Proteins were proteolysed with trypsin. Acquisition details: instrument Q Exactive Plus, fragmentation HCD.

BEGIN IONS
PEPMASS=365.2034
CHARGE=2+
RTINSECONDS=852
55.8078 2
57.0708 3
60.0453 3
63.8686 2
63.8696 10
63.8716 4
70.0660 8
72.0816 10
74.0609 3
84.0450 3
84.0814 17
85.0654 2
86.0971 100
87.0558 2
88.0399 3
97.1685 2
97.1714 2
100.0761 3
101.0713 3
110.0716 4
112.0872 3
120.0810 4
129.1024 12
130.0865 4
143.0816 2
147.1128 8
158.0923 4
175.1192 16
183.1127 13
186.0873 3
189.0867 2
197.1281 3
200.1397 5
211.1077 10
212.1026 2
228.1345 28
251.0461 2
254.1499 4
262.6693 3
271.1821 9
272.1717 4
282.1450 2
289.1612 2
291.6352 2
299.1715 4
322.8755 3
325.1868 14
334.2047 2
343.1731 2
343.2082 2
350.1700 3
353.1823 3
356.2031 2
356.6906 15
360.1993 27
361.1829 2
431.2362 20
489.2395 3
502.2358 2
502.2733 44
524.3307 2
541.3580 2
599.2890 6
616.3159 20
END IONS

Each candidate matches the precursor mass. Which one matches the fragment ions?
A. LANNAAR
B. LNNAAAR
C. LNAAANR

Option C, LNAAANR. How many b and y ions does each candidate match? 4 for A, 4 for B and 8 for C.

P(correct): 99%
Assignments: {"86.10": "imm(L/I)", "87.06": "imm(N)", "112.09": "imm(R-NH3)", "143.08": "AA internal", "158.09": "y1-NH3", "175.12": "y1", "186.09": "NA internal", "200.14": "a2", "211.11": "b2-NH3", "228.13": "b2", "282.15": "b3-NH3", "289.16": "y2", "299.17": "b3", "343.17": "y3-NH3", "353.18": "b4-NH3", "356.69": "precursor-NH3++", "360.20": "y3", "431.24": "y4", "502.27": "y5", "599.29": "y6-NH3", "616.32": "y6"}